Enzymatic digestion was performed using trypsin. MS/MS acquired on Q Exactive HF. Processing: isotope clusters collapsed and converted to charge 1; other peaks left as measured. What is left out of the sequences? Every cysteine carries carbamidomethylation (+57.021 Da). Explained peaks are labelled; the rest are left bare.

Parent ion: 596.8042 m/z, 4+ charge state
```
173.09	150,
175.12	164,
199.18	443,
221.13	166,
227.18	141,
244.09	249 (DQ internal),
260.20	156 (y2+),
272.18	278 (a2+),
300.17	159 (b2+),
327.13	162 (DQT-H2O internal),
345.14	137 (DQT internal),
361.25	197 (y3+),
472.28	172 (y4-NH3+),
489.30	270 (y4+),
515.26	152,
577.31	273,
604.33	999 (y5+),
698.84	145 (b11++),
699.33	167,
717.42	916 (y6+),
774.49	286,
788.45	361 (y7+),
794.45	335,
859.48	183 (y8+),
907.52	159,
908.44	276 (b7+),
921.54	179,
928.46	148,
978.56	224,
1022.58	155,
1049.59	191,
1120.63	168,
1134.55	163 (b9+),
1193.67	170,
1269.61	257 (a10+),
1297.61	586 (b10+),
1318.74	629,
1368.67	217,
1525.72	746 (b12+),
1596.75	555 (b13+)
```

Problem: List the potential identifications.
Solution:
  LWNNSHRPEYVEAALDQTLK (confident, 99%)

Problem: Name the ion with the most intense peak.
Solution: Ion y5+ is the peak at m/z 604.33: the last 5 residues (DQTLK), charge 1+.